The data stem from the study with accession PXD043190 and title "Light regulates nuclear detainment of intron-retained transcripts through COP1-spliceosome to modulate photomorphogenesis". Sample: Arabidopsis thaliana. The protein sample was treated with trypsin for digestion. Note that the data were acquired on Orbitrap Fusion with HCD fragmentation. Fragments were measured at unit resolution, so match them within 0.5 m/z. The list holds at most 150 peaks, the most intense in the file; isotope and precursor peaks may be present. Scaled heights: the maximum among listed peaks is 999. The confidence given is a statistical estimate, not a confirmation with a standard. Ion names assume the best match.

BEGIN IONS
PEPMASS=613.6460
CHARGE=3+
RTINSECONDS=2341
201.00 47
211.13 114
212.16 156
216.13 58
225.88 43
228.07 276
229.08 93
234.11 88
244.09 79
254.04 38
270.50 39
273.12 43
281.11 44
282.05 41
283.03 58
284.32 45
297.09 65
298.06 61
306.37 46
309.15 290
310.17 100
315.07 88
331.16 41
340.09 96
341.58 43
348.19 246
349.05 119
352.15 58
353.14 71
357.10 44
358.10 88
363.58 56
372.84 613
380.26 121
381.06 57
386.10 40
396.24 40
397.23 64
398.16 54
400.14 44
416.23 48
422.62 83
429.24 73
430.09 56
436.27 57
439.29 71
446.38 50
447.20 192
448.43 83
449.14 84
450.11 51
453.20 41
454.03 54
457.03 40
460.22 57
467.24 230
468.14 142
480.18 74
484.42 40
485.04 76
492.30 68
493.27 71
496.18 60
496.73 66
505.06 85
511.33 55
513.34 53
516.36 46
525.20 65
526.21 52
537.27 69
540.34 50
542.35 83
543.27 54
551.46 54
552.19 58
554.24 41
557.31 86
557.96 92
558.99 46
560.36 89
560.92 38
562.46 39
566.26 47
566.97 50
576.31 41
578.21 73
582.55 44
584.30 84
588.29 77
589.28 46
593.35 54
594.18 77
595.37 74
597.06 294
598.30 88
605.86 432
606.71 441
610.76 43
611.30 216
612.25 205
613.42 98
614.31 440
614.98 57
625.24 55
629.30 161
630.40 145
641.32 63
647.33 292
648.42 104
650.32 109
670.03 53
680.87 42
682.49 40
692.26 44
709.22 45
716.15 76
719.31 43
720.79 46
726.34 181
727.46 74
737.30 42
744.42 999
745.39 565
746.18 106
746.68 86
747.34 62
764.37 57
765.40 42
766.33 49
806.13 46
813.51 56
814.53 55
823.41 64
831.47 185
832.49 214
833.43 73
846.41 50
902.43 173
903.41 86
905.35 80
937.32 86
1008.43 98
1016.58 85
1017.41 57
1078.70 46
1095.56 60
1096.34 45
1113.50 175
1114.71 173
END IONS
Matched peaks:
mz,ion
234.11,y2 +SK
348.19,y3 +N
447.20,y4 +V
560.36,y5 +I
647.33,y6 +S
744.42,y7 +P
372.84,y7 2+
831.47,y8 +S
902.43,y9 +A
1016.58,y10 +N
1113.50,y11 +P
557.31,y11 2+
605.86,y12 2+ +P
228.07,b2 +LN
357.10,b3 +E
629.30,b6 +NAS
726.34,b7 +P
823.41,b8 +P
937.32,b9 +N
1008.43,b10 +A
505.06,b10 2+
746.68,b15 2+
216.13,y2-H2O
429.24,y4-H2O
211.13,b2-NH3
340.09,b3-NH3
453.20,b4-H2O
611.30,b6-H2O
542.35,y5-H2O or b5
597.06,b12 2+ or y12-H2O 2+
648.42,y6 13C
727.46,b7 13C
745.39,y7 13C
903.41,y9 13C
1017.41,y10 13C
Match: LNENASPPNASPSIVNSK (confidence 0.99)
Modifications: none
Chemical formula: C77H127N23O29
Calculated mass: 1837.9170 Da
Precursor error: -0.5 ppm
Cleavages seen: 13 of 17
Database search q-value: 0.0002
Measured neutral mass: 1837.916 Da
Residues the ladder does not order: L1-N2, N4-S6, S17-K18